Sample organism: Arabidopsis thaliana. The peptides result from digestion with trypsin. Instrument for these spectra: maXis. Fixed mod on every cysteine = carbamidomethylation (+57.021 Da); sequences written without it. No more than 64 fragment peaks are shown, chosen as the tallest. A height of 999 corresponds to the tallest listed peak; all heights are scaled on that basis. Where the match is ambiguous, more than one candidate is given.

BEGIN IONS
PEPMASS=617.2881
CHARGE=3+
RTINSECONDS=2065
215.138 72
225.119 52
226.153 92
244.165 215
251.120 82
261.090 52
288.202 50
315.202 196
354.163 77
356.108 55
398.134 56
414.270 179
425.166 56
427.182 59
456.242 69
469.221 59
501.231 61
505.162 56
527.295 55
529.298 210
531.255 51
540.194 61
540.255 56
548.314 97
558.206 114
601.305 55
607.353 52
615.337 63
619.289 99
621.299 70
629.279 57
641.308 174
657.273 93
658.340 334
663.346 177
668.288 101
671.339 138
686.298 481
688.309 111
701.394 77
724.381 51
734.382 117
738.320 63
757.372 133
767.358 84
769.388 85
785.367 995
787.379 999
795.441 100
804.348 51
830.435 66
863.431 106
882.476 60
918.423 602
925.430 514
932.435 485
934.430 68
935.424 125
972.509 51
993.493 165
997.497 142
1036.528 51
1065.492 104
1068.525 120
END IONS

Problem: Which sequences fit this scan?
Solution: {"KPESEDVFMEEDVAPK": "secure, 99%"}

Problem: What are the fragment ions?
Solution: y(2) (244.165), y(3) (315.202), y(4) (414.270), y(5) (529.298), y(6) (658.340), y(7) (787.379), y(8) (918.423), y(9) (1065.492), b(2) (226.153), b(6) (686.298), b(7) (785.367), b(8) (932.435), y(6)-17 (641.308), y(14)-17^2+ (804.348), b(6)-18 (668.288), b(7)-18 (767.358), a(7) (757.372), p^2+ (925.430), int ME (261.090), int MEED (505.162), int PESED (558.206), int PESEDV (657.273)

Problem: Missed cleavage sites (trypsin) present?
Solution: Missed sites: 0.